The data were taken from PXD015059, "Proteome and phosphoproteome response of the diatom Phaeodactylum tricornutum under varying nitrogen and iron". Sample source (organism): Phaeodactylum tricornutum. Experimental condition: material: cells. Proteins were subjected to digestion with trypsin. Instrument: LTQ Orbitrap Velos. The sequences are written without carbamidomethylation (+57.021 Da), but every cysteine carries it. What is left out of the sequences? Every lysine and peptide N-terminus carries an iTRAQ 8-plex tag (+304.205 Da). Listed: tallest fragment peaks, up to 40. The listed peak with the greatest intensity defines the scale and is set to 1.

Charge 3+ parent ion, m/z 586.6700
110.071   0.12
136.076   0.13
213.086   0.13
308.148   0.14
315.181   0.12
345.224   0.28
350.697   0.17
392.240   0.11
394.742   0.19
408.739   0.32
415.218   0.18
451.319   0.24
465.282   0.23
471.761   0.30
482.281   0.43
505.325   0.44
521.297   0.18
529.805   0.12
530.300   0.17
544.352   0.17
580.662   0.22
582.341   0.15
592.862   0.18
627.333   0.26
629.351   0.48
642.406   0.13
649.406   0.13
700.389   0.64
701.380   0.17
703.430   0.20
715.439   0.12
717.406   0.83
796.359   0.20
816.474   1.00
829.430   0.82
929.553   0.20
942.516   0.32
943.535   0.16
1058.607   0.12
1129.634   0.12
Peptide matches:
#1 SLPDVLEAFHGIR (high, 99%)
Modified residues: only the fixed ones; Chemical formula: C73[13C]7H128N21[15N]O22; Mass error: +5.9 ppm; Explained intensity: 70%; Bonds covered: 9 of 12; Species: Phaeodactylum tricornutum; Residues the ladder does not order: P3-D4, G11-R13
Assignments:
345.224,y3
482.281,y4
629.351,y5
315.181,y5(2+)
700.389,y6
350.697,y6(2+)
829.430,y7
415.218,y7(2+)
942.516,y8
471.761,y8(2+)
521.297,y9(2+)
627.333,y11(2+)
392.240,b1
505.325,b2
717.406,b4
816.474,b5
929.553,b6
1058.607,b7
1129.634,b8
580.662,precursor-H2O(3+)
213.086,internal PD
110.071,immonium H